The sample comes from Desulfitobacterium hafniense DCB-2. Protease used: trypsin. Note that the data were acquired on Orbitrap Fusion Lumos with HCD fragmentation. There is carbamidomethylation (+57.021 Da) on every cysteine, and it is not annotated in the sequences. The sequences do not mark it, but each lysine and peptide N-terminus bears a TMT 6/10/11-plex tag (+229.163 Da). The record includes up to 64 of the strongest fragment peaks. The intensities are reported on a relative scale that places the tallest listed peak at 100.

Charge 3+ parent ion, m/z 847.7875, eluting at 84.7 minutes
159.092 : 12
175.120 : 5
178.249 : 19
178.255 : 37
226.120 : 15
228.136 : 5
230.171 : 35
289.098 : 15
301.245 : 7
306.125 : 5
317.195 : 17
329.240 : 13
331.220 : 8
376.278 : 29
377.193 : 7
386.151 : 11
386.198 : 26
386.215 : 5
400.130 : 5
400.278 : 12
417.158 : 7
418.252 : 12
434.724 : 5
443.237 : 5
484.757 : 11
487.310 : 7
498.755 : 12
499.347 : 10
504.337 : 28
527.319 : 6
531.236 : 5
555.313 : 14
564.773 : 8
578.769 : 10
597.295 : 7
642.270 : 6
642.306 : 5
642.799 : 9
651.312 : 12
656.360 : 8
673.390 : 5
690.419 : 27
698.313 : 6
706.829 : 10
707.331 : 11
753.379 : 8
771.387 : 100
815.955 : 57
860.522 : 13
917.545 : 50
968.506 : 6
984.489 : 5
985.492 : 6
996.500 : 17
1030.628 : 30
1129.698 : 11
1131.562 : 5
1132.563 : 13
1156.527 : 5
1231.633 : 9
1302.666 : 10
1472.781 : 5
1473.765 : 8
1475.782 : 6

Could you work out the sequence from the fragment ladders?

Precursor m/z 847.7875, charge 3+, neutral mass 2540.341 Da.

y ladder as read from the C-terminus, with water plus a proton (19.018) as the base:
y1 376.278: +357.260 = K(+229.16)
y2 504.337: +128.059 = Q
y3 690.419: +186.082 = W
y5 860.522: +170.103 = tentatively A + V, or G + L/I, order unknown
y6 917.545: +57.023 = G
y7 1030.628: +113.083 = L/I
y8 1129.698: +99.070 = V
End of the y ladder to MH+: 1411.65 = a gap, not read here

Series: b; read from: N-terminus; start: a proton (1.007):
b1 331.220: +330.213 = T with the terminal +229.16
b2 418.252: +87.032 = S
b3 555.313: +137.061 = H
b4 656.360: +101.047 = T
b5 771.387: +115.027 = D
b7 996.500: +225.113 = tentatively P + Q, order unknown
b8 1156.527: +160.027 = C(+57.02)

Joining the ladders at b 1156.527 and y 1129.698: 256.13 = tentatively Q + Q

Together the steps give TSHTD[gap 225.113]C[gap 256.13]VLG[gap 170.103]WQK, with each open stretch written as its mass. Any L could be I.

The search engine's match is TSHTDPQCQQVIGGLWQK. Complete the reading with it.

PQ weighs 225.111, for the gap of 225.113.
QQ weighs 256.117, for the gap of 256.13.
GL weighs 170.106, for the gap of 170.103.
The peptide's calculated mass is 2540.321 Da.

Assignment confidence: 99%
Fragment matches: immonium W 159.092, PQ internal 226.120, QV internal 228.136, cleaved tag 230.171, QC internal 289.098, b1 331.220, y1 376.278, b5-H2O²⁺ 377.193, PQC internal 386.151, b5²⁺ 386.198, QCQ internal 417.158, b2 418.252, b6²⁺ 434.724, y2-NH3 487.310, b7²⁺ 498.755, y2 504.337, a3 527.319, b3 555.313, b8²⁺ 578.769, PQCQQ internal 642.270, b9²⁺ 642.799, b4 656.360, y3-NH3 673.390, y3 690.419, b10-NH3²⁺ 698.313, b10²⁺ 706.829, b10²⁺ isotope 707.331, b5-H2O 753.379, b5 771.387, y5 860.522, y6 917.545, a7 968.506, b7 996.500, y7 1030.628, y8 1129.698, b8 1156.527